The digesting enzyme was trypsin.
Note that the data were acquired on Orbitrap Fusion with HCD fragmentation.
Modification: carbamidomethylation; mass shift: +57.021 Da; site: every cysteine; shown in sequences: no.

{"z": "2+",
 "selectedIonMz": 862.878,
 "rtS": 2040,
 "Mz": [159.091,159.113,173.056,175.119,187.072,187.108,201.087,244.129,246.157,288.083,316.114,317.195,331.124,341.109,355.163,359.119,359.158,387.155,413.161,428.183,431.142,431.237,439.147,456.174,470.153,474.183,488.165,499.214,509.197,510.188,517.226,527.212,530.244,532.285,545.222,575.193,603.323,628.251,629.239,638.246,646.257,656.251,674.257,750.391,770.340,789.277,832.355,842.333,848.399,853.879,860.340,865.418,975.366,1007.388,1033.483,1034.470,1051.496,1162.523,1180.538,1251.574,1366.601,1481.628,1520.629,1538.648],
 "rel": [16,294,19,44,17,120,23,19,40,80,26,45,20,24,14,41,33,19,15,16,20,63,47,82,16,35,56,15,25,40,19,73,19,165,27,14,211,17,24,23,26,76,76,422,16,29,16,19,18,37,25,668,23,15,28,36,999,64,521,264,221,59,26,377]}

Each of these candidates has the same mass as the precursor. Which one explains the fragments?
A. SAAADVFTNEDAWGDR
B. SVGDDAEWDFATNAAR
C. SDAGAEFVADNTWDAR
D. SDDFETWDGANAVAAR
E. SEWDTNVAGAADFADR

Result: B, SVGDDAEWDFATNAAR.

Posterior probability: 99%
Ions assigned: immonium W (159.091) | a2 (159.113) | internal-GD (173.056) | y1 (175.119) | internal-DA (187.072) | b2 (187.108) | internal-AE (201.087) | b3 (244.129) | y2 (246.157) | internal-GDD (288.083) | internal-DAE (316.114) | y3 (317.195) | internal-GDDA (359.119) | b4 (359.158) | internal-DDAE (431.142) | y4 (431.237) | b5-H2O (456.174) | b5 (474.183) | a6 (517.226) | b6-H2O (527.212) | y5 (532.285) | b6 (545.222) | y6 (603.323) | b7-H2O (656.251) | b7 (674.257) | y7 (750.391) | b8-H2O (842.333) | y8-NH3 (848.399) | parent-H2O^2+ (853.879) | b8 (860.340) | y8 (865.418) | b9 (975.366) | y9-H2O (1033.483) | y9-NH3 (1034.470) | y9 (1051.496) | y10-H2O (1162.523) | y10 (1180.538) | y11 (1251.574) | y12 (1366.601) | y13 (1481.628) | y14-H2O (1520.629) | y14 (1538.648)